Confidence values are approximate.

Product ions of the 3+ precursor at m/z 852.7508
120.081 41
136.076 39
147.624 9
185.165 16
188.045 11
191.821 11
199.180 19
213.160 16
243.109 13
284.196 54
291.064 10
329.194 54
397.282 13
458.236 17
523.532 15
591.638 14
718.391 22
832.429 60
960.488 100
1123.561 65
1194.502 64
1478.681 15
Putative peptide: LVTSGQLQTENDFYQNFIEGPR
Estimated confidence: high, 90%
Molecular formula: C113H170N30O38; Calculated mass: 2555.2292 Da; Intensity explained: 65%; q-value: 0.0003; Observed mass: 2555.231 Da
Matched peaks:
960.488 y8
1123.561 y9
832.429 y7
329.194 y3
120.081 imm F
136.076 imm Y
718.391 y6
458.236 y4
213.160 b2
185.165 a2
243.109 internal QN

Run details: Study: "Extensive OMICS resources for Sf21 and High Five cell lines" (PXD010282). The study covers Spodoptera frugiperda and Trichoplusia ni. Recorded for this sample: strain: High Five; material: cells; extract: tryptic peptides, high pH reversed-phase prefractionated; method: MaxQuant Andromeda peak list, HCD FTMS. For digestion, trypsin was used. The peak lists were processed by MaxQuant, which moves fragments of known charge to their 1+ m/z.